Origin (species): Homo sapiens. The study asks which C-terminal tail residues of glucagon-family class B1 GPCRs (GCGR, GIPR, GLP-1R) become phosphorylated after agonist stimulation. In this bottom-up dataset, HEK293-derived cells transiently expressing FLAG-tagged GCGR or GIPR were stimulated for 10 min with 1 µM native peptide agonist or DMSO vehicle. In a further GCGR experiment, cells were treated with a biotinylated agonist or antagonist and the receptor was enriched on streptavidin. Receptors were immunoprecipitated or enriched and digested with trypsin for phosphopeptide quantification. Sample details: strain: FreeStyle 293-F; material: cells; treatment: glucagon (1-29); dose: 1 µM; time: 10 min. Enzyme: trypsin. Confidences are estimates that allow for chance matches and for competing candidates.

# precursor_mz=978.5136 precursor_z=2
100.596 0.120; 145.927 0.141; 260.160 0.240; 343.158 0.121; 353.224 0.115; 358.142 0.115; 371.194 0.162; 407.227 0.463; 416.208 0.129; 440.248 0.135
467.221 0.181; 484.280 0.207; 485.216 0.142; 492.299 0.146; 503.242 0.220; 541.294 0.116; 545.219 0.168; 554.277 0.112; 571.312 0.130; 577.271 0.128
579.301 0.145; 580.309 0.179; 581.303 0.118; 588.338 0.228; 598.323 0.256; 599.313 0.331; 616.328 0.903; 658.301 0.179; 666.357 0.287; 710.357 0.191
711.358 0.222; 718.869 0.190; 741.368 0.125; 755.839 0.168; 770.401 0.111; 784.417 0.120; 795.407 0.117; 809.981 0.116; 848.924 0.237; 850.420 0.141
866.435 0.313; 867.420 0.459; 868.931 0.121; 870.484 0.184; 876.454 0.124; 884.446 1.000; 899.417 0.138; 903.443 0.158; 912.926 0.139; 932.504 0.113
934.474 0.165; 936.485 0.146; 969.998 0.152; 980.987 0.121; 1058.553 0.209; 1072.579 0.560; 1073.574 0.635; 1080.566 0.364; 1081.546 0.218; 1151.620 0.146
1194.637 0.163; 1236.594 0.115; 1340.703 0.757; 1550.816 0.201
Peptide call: ISTSLNPGNPVNNQIFLQ [very likely]
Molecular formula: C86H138N24O28; Matched intensity: 49%; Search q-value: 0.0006; Source protein: Exportin-1 (XPO1, O14980); Residues: 958-975; Taxon: Homo sapiens
Assigned peaks: y2 = 260.16, b4-H2O = 371.19, y3 = 407.23, b5-H2O = 484.28, b6-H2O = 598.32, b6 = 616.33, int(PVNNQI) = 666.36, b8 = 770.40, b9-H2O = 866.44, b9-NH3 = 867.42, y7 = 876.45, b9 = 884.45, prec-NH3++ = 970.00, y9 = 1072.58, y9 13C = 1073.57, b11 = 1080.57, y12 = 1340.70